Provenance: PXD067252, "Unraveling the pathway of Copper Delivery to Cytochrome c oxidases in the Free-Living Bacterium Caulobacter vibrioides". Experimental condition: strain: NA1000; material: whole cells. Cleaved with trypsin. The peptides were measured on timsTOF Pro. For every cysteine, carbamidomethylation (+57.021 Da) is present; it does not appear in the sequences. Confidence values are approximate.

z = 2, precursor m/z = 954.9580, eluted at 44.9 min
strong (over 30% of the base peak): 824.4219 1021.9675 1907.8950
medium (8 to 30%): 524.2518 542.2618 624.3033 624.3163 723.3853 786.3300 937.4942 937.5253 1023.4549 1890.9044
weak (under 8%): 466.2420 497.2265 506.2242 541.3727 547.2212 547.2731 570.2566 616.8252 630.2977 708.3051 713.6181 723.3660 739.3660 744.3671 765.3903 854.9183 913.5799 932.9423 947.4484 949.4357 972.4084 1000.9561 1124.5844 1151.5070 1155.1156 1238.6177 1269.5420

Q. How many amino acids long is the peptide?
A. It has 17 residues.

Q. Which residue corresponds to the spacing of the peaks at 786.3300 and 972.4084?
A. A difference of 186.0784 is observed; it matches tryptophan (W), residue mass 186.0793.

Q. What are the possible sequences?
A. YTGTFTDWLTVSAAYGR, 99%

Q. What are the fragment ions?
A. y8 (824.4219), y6 (624.3163), b7 (786.3300), a5 (542.2618), y9 (937.5253), y7 (723.3853), y4 (466.2420), b5 (570.2566), y11 (1238.6177), b8 (972.4084)

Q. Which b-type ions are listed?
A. b5, b7 and b8.

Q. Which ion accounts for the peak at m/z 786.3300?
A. m/z 786.3300 is assigned as b7, that is, the first 7 residues (YTGTFTD), charge 1+.

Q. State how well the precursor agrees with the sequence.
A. The calculated value is m/z 954.9600, and the resulting error is -2.1 ppm.

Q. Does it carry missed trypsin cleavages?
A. Missed sites: 0.